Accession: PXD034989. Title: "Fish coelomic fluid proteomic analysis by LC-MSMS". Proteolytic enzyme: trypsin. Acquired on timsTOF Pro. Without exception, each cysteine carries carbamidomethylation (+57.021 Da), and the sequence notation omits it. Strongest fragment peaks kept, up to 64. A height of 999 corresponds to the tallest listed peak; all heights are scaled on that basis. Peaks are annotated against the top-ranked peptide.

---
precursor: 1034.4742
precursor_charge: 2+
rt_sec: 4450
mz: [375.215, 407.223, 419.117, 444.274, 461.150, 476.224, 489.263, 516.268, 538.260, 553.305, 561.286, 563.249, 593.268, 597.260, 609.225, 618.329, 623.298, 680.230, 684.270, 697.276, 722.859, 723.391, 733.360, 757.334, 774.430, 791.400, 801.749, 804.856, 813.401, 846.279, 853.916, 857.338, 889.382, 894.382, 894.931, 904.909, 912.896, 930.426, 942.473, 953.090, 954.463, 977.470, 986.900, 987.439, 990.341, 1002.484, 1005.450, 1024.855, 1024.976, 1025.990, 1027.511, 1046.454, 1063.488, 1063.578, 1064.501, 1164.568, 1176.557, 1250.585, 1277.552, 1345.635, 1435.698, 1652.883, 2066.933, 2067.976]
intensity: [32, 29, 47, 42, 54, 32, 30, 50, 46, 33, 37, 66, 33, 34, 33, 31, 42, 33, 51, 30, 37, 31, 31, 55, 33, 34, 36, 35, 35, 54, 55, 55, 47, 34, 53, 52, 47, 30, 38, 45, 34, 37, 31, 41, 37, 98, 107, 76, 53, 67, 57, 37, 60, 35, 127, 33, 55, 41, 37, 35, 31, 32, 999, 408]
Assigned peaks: y3 = 476.224, y4 = 563.249, y6 = 733.360, y9 = 1063.488, b9 = 1005.450, y9-NH3 = 1046.454, y12-H2O = 1345.635, b9-H2O = 987.439
Rank 1: M(+15.99)IIDESNSVGLCGLSWDR (low, 60%)
Precursor neutral mass: 2066.934 Da